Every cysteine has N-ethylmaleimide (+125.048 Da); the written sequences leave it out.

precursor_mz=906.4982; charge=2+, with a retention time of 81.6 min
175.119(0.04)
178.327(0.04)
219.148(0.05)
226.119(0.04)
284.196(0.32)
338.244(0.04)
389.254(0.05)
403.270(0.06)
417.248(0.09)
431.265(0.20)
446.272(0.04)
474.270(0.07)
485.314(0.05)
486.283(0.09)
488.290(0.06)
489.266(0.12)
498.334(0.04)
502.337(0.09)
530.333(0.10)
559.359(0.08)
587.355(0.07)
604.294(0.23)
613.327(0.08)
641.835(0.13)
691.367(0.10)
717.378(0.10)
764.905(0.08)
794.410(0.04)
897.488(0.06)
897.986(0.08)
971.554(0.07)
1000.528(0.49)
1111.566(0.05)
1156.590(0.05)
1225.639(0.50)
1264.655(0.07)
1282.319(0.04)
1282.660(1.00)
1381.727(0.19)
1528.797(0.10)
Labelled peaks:
489.266	y5
604.294	y6 +D
717.378	y7 +I
1000.528	y10 +PSV
1225.639	y12 +PQ
613.327	y12^2
1282.660	y13 +G
641.835	y13^2
1381.727	y14 +V
691.367	y14^2
1528.797	y15 +F
764.905	y15^2
284.196	b3 +GLI
431.265	b4 +F
530.333	b5 +V
587.355	b6 +G
1111.566	y11-17
1264.655	y13-18
403.270	a4
502.337	a5
559.359	a6
897.488	precursor-18^2
897.986	precursor-17^2
226.119	int. PQ
417.248	int. IFVG
Candidate peptides:
1. GLIFVGPQPSVIDGLGDK - 0.90
Backbone bonds with an ion: 8 of 17; Protein: Pyruvate carboxylase (FGENESH: predicted gene_9.320, A0A0K3CJJ9); Position in protein: 136-153; Protein's organism: Rhodotorula toruloides; Neutral mass: 1810.982 Da

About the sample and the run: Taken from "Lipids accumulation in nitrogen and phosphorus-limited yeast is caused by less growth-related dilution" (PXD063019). Species in the dataset: Yarrowia lipolytica and Rhodotorula toruloides. Sample conditions: strain: IFO0880; material: cells; method: label-free data-dependent acquisition, Orbitrap Fusion Lumos. The proteins underwent trypsin digestion. Acquired with HCD fragmentation.